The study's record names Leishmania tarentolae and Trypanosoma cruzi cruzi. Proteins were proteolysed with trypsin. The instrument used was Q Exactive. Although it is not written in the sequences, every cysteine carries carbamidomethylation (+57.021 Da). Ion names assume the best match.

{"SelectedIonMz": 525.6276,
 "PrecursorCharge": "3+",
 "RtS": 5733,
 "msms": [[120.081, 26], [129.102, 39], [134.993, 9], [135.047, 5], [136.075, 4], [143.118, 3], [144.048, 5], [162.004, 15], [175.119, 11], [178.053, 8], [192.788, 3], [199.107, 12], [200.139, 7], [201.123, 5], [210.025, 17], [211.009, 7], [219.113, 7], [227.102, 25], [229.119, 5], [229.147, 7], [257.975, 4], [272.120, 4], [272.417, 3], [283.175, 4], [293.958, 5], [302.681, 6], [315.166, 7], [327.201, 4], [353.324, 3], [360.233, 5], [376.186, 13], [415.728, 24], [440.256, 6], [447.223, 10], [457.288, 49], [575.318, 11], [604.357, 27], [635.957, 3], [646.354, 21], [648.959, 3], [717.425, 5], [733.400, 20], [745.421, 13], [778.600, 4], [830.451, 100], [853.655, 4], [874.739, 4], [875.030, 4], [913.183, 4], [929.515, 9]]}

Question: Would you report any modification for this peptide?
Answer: None to report.

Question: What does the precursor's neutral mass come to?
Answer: The calculation (m/z − 1.00728) × 3 returns 1573.861 Da.

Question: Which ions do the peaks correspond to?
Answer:
175.119	y1 +R
360.233	y3 +GK
457.288	y4 +P
229.147	y4 2+
604.357	y5 +F
302.681	y5 2+
733.400	y6 +E
830.451	y7 +P
415.728	y7 2+
929.515	y8 +V
200.139	b2 +AK
315.166	b3 +D
575.318	b5 +IF
646.354	b6 +A
745.421	b7 +V
440.256	y4-NH3
717.425	a7
199.107	internal PE-CO
201.123	internal DI-CO
219.113	internal FA
227.102	internal PE
229.119	internal DI
283.175	internal PGK
376.186	internal DIF
447.223	internal DIFA
120.081	immonium F

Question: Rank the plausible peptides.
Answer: AKDIFAVPEFPGKR (confidence 0.99)